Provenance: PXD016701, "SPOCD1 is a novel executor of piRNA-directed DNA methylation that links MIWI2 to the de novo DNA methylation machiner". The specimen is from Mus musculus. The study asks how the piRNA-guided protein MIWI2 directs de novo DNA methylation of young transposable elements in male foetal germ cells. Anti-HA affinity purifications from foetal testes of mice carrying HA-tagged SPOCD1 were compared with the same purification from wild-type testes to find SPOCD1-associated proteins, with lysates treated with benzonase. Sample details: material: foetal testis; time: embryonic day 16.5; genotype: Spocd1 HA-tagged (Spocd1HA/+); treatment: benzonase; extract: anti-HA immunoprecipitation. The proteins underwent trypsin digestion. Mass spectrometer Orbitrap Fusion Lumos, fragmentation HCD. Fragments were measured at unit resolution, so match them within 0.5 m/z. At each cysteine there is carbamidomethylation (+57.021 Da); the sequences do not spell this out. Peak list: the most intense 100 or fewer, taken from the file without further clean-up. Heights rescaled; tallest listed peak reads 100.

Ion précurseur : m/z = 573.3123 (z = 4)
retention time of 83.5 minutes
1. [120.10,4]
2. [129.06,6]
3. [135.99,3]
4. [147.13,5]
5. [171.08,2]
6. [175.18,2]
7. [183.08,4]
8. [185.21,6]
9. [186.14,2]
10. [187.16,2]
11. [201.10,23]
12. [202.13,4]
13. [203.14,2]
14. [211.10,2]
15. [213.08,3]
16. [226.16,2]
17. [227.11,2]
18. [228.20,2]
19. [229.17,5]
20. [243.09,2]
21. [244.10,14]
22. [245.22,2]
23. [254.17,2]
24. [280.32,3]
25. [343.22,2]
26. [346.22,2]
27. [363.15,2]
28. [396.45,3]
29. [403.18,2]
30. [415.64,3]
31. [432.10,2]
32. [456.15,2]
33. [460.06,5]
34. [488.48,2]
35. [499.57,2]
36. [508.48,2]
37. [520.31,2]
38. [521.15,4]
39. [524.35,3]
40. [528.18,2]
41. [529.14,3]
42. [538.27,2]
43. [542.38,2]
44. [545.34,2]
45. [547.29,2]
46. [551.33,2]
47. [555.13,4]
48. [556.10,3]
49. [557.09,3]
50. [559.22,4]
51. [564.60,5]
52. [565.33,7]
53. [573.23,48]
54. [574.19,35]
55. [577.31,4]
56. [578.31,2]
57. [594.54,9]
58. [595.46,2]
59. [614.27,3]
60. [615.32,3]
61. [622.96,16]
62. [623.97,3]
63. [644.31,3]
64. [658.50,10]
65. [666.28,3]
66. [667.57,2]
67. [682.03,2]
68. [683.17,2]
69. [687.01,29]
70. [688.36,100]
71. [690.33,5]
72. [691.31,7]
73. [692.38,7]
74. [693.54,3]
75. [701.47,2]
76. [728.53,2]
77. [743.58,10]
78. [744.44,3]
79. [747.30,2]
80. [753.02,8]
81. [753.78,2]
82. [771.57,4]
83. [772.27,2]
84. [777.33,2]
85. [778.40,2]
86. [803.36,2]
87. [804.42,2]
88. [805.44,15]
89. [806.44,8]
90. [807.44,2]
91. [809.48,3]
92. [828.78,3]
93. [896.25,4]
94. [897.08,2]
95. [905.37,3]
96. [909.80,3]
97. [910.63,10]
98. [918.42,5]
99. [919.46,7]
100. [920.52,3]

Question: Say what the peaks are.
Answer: y1 +K (147.13) | y2 +P (244.10) | y5 +GGY (521.15) | y11(2+) (594.54) | y12(2+) +G (622.96) | y13(2+) +A (658.50) | y14(2+) +G (687.01) | y15(2+) +L (743.58) | y20(3+) (688.36) | b2 +DI (229.17) | b7 (805.44) | y1-H2O (129.06) | y2-H2O (226.16) | b2-H2O (211.10) | a2 (201.10) | imm Y (135.99) | b7 13C (806.44)

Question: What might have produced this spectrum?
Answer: DIPRPILLGAGPNRPSDGGYPK - confident, 99%

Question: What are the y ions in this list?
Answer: y1, y2, y5, y11, y12, y13, y14, y15 and y20.

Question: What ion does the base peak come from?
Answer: What appears at m/z 688.36 is y20(3+), namely the last 20 residues (PRPILLGAGPNRPSDGGYPK), charge 3+.